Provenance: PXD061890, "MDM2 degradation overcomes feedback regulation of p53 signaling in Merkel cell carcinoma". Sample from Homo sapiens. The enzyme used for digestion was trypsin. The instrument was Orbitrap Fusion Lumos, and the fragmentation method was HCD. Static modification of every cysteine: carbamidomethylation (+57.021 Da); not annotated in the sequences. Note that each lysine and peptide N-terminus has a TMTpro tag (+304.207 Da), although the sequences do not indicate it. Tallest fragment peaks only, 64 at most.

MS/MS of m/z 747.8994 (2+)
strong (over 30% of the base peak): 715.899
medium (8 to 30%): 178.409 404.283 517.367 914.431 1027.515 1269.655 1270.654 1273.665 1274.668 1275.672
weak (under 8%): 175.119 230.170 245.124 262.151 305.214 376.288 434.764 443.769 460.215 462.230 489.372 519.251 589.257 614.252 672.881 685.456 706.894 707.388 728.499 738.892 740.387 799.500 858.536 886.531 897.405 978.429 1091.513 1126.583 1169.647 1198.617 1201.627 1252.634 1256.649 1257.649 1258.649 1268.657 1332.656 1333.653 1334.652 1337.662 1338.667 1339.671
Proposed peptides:
#1 VLPANSM(ox)AESR (high, 99%)
Elemental formula: C56[13C]7H108N16[15N]2O21S | Calculated monoisotopic mass: 1493.7833 Da | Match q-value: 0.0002 | Source protein: Plasma membrane calcium-transporting ATPase 4 (ATP2B4, P23634) | Location: 8-18 | Protein's organism: Homo sapiens | Residues whose order the peaks leave open: P3-A4, A8-E9
Assigned peaks: 175.12 [y1] | 245.12 [y2-NH3] | 262.15 [y2] | 305.21 [cleaved tag] | 376.29 [a1] | 404.28 [b1] | 462.23 [y4] | 489.37 [a2] | 517.37 [b2] | 685.46 [b4] | 715.90 [precursor-CH4SO++] | 738.89 [precursor-H2O++] | 799.50 [b5] | 858.54 [a6] | 886.53 [b6] | 914.43 [y9-CH4SO] | 978.43 [y9] | 1027.52 [y10-CH4SO] | 1091.51 [y10] | 1169.65 [b9-CH4SO]